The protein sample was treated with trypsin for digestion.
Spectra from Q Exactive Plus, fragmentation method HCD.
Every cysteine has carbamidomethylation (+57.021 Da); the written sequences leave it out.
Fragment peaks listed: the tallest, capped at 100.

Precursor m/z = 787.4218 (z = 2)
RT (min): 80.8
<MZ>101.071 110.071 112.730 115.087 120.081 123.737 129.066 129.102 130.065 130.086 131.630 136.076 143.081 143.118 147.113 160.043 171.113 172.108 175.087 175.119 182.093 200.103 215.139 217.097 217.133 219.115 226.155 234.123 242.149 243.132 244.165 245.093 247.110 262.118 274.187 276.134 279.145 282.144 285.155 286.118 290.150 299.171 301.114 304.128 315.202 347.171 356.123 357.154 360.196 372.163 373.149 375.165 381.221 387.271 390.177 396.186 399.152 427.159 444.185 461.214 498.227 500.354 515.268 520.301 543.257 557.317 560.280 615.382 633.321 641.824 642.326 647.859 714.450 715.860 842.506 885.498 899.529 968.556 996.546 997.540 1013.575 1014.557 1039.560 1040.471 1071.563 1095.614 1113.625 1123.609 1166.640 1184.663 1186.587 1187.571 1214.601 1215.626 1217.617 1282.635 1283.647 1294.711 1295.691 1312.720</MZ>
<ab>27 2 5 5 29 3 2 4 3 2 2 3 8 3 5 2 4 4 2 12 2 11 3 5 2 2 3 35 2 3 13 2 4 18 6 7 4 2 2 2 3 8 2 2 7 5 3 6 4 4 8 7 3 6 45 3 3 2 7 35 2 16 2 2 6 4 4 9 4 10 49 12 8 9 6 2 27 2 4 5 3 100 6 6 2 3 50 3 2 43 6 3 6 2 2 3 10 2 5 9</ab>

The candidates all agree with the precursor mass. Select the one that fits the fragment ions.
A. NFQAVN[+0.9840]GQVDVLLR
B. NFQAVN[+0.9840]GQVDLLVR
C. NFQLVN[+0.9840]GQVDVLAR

B; NFQAVN[+0.9840]GQVDLLVR. Matched b and y ions per candidate: 15 for A, 18 for B and 6 for C.

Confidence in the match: 99%
Identified fragments:
- y(1) +R, 175.119
- y(2) +V, 274.187
- y(3) +L, 387.271
- y(4) +L, 500.354
- y(5) +D, 615.382
- y(6) +V, 714.450
- y(7) +Q, 842.506
- y(8) +G, 899.529
- y(9) +N[+0.9840], 1014.557
- y(10) +V, 1113.625
- y(10)^2, 557.317
- y(11) +A, 1184.663
- y(12) +Q, 1312.720
- b(2) +NF, 262.118
- b(3) +Q, 390.177
- b(4) +A, 461.214
- b(5) +V, 560.280
- b(11), 1187.571
- y(9)-H2O, 996.546
- y(10)-H2O, 1095.614
- y(12)-H2O, 1294.711
- y(12)-NH3, 1295.691
- y(12)-H2O^2, 647.859
- b(2)-NH3, 245.093
- b(3)-H2O, 372.163
- b(3)-NH3, 373.149
- b(4)-NH3, 444.185
- b(5)-NH3, 543.257
- b(12)-H2O, 1282.635
- a(2), 234.123
- internal-AV-CO, 143.118
- internal-AV, 171.113
- internal-QA-CO, 172.108
- internal-QA, 200.103
- internal-FQ, 276.134
- internal-GQV, 285.155
- internal-QAV, 299.171
- internal-N[+0.9840]GQ, 301.114
- internal-FQA, 347.171
- imm Q, 101.071
- imm F, 120.081